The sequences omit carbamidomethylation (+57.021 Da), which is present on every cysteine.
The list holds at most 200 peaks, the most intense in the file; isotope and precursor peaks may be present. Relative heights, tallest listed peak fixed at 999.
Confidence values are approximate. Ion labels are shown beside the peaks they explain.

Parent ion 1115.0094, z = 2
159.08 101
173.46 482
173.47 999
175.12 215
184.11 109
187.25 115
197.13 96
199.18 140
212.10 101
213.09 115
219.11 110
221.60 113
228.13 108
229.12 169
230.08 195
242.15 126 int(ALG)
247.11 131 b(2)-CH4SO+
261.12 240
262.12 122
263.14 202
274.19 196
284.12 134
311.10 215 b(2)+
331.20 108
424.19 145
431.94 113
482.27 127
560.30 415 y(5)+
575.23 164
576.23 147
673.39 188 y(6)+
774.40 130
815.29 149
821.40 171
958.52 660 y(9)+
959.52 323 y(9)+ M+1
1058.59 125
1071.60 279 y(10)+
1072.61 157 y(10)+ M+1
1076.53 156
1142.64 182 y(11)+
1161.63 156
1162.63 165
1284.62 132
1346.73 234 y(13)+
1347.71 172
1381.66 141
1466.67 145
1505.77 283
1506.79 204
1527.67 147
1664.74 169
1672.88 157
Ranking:
#1 YM[Oxidation]NDNDNGFALGDIIGDQLK: 0.90
Calculated monoisotopic mass: 2228.0056 Da
Cleavages seen: 7 of 19

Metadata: The peptides come from proteins digested with trypsin. Run on Orbitrap Fusion, fragmented with HCD.